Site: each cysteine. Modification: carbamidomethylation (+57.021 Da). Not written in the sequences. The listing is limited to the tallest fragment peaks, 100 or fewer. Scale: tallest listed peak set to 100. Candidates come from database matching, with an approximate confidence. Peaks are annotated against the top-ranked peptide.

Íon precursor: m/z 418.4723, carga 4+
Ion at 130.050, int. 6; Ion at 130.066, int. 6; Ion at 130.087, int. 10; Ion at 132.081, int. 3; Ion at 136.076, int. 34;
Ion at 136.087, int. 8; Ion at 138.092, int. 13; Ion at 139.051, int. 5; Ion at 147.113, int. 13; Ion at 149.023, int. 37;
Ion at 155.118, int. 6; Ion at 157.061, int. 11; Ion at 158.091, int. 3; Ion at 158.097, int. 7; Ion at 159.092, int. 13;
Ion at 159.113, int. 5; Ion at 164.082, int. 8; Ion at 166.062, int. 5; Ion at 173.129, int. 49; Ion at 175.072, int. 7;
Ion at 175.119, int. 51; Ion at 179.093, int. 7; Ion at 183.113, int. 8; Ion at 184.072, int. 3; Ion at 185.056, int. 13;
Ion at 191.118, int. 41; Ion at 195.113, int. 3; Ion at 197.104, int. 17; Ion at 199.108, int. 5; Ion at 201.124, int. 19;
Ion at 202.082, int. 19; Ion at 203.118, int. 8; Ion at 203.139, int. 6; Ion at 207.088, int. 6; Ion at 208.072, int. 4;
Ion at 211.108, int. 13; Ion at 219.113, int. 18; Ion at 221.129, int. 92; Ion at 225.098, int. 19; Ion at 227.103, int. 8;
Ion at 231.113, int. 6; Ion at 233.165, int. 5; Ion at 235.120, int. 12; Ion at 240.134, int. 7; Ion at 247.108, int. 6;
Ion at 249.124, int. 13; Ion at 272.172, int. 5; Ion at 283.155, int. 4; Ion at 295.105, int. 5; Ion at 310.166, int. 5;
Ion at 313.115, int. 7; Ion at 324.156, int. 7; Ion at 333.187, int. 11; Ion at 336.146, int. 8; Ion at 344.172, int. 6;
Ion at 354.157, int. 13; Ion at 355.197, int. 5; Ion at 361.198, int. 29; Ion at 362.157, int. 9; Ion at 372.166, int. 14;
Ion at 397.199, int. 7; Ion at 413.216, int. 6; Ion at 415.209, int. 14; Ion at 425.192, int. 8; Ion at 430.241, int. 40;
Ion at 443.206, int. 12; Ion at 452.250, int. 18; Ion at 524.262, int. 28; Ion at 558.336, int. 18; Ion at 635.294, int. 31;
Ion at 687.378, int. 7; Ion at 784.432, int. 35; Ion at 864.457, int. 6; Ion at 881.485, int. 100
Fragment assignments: 158.091: y1-NH3 | 173.129: a2 | 175.119: y1 | 183.113: b2-H2O | 201.124: b2 | 324.156: int. PPE | 333.187: y3 | 354.157: int. FSH-H2O | 355.197: int. PEK | 372.166: int. FSH | 413.216: y4-NH3 | 430.241: y4 | 443.206: int. AFSH | 452.250: int. PPEK | 558.336: y5 | 687.378: y6 | 784.432: y7 | 864.457: y8-NH3 | 881.485: y8
Leading candidate: VTFAFSHPPEKPGTR
Confidence: almost certain, 99%
Other candidates: none in contention
Modifications: none; Elemental formula: C77H115N21O21; Monoisotopic mass: 1669.8576 Da; Error: +1.5 ppm; Share of listed intensity explained: 38%; Bond coverage: 8 of 14; Taxon: Equus caballus

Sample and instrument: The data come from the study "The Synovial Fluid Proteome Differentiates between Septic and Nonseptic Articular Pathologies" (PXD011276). The sample comes from Equus caballus. Experimental condition: material: synovial fluid; health: osteochondrosis; extract: ProteoMiner low-abundance protein enrichment, on-bead tryptic digest. Proteins were cut into peptides with trypsin. The mass spectrometer was Q Exactive.